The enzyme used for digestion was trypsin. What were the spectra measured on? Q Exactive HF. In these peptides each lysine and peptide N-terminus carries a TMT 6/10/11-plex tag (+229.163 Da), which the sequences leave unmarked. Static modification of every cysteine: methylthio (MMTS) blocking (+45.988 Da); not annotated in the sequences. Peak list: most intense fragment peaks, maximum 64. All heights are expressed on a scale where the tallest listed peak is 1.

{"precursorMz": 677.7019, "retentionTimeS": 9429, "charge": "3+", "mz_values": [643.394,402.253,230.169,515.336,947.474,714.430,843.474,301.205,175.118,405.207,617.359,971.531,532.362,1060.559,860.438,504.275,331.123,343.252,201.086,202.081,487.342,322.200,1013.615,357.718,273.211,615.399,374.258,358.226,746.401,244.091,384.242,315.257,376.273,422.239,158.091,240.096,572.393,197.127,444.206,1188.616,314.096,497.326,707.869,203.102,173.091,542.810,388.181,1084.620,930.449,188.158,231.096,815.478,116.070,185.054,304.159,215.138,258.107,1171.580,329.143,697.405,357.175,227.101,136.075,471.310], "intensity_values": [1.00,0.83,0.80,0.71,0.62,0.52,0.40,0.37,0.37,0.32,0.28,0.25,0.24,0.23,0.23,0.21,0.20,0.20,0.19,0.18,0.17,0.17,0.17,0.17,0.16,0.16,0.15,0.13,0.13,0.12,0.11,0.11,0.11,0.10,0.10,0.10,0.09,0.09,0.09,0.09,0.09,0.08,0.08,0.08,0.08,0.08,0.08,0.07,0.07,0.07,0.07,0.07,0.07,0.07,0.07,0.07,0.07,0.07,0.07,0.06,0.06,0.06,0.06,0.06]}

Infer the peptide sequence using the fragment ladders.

The precursor sits at m/z 677.7019 with charge 3+, so the neutral mass is 2030.084 Da.

y ions read from the C-terminal end; the starting point is water plus a proton (19.018):
y1 175.118: +156.100 = R
y2 304.159: +129.041 = E
y3 405.207: +101.048 = T
y4 504.275: +99.068 = V
y5 617.359: +113.084 = L/I
y6 746.401: +129.042 = E
y7 860.438: +114.037 = N
y8 947.474: +87.036 = S
y9 1060.559: +113.085 = L/I
y10 1188.616: +128.057 = Q
Gap between the last y ion and the whole peptide (MH+): 842.48 = residues left unassigned

In the b series, reading runs from the N-terminus and begins at a proton (1.007):
b1 301.205: +300.198 = A with the terminal +229.16
b2 402.253: +101.048 = T
b3 515.336: +113.083 = L/I
b4 643.394: +128.058 = Q
b5 714.430: +71.036 = A
b6 843.474: +129.044 = E
b7 971.531: +128.057 = Q
b8 1084.620: +113.089 = L/I

Peptide match ATLQAEQLSNELVTER; calc. mass 2030.085 Da. The steps do not tell L from I, so the letters chosen there are not shown by the ladders.

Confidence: 0.99
Explained peaks:
- 158.091: y1-17
- 173.091: internal AE-28
- 175.118: y1
- 197.127: internal TL-18
- 201.086: internal AE
- 202.081: internal SN
- 203.102: internal TE-28
- 215.138: internal TL
- 230.169: intact tag
- 231.096: internal TE
- 240.096: internal EQ-18
- 244.091: internal NE
- 258.107: internal EQ
- 273.211: a1
- 301.205: b1
- 304.159: y2
- 329.143: internal QAE
- 331.123: internal SNE
- 357.175: internal NEL
- 374.258: a2
- 384.242: b2-18
- 388.181: y3-17
- 402.253: b2
- 405.207: y3
- 444.206: internal LSNE
- 487.342: a3
- 497.326: b3-18
- 504.275: y4
- 515.336: b3
- 615.399: a4
- 617.359: y5
- 643.394: b4
- 697.405: b5-17
- 714.430: b5
- 746.401: y6
- 815.478: a6
- 843.474: b6
- 860.438: y7
- 930.449: y8-17
- 947.474: y8
- 971.531: b7
- 1060.559: y9
- 1084.620: b8
- 1171.580: y10-17
- 1188.616: y10